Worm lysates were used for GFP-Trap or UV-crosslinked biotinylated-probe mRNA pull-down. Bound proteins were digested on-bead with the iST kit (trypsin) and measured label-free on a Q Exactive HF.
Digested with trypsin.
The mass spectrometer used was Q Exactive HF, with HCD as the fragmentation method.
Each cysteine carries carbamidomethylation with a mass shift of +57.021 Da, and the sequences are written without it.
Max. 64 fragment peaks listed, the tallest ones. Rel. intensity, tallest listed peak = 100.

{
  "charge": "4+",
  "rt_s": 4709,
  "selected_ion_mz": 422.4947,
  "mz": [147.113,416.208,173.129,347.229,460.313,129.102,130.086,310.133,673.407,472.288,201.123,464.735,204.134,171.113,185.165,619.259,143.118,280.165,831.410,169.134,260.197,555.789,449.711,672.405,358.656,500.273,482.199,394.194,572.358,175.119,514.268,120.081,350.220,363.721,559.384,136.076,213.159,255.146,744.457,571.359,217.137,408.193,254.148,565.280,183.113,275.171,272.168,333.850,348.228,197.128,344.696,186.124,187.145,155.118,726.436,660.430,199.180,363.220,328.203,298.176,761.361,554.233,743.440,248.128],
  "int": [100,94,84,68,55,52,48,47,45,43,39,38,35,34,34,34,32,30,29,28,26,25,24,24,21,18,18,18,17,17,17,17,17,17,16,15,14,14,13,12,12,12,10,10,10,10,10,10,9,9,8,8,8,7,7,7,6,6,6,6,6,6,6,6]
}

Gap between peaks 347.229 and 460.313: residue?
Observed difference: 113.084. Matching residue: leucine or isoleucine (L/I). Residue mass: 113.084.

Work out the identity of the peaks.
147.113 = y1 +K; 260.197 = y2 +I; 347.229 = y3 +S; 460.313 = y4 +I; 559.384 = y5 +V; 660.430 = y6 +T; 213.159 = b2 +LV; 350.220 = b3 +H; 831.410 = b8; 416.208 = b8++; 464.735 = b9++ +P; 514.268 = b10++ +V; 129.102 = y1-H2O; 130.086 = y1-NH3; 555.789 = b11-H2O++; 185.165 = a2; 280.165 = int PVT-H2O; 298.176 = int PVT

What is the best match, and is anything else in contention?
LVHGATHDPVTVISIK (99%)